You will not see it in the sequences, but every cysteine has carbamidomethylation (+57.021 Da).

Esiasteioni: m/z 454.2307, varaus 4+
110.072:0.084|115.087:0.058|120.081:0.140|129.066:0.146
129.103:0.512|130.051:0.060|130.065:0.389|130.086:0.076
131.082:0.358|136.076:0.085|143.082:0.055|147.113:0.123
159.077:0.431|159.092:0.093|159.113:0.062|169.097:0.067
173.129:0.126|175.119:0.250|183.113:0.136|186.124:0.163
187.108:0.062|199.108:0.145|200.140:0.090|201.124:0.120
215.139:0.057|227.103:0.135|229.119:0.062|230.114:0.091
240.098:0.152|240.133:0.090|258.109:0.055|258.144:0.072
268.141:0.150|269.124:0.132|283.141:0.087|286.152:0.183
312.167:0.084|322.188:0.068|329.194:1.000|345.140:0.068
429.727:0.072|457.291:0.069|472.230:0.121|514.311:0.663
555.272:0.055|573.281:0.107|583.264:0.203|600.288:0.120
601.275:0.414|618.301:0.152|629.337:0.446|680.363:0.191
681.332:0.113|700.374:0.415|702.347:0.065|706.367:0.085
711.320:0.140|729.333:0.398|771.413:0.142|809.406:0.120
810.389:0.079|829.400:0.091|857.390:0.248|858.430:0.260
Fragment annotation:
115.087 int. AA-CO
131.082 int. SA-CO
143.082 int. AA
159.077 int. SA
159.092 imm W
159.113 int. VS-CO
169.097 int. VS-H2O
175.119 y1+
186.124 int. GK
187.108 int. VS
230.114 int. SAA
240.098 int. EQ-H2O
240.133 int. VSA-H2O
258.109 int. EQ
258.144 int. VSA
268.141 b2-H2O+
269.124 b2-NH3+
286.152 b2+
312.167 y3-NH3+
329.194 y3+
345.140 int. SAAD
429.727 y9++
457.291 y4+
472.230 b3+
514.311 y5+
573.281 a4+
583.264 b4-H2O+
600.288 int. RWEQ
601.275 b4+
629.337 y6+
700.374 y7+
711.320 b5-H2O+
729.333 b5+
771.413 y8+
829.400 a6+
857.390 b6+
Plausible peptides:
1) ERWEQQVSAADGKPGR, high
Modified residues: none
Chemical formula: C76H120N26O26
Explained intensity: 66%
Bond coverage: 13 of 15
Protein: BCL-6 corepressor (BCOR, Q6W2J9)
Neutral mass: 1812.894 Da

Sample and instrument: Source species: Homo sapiens. Conditions of this sample: strain: HEK293T; material: cells; method: Q Exactive, data-dependent MS/MS. Digestion was done with trypsin. For these spectra the fragmentation method was HCD.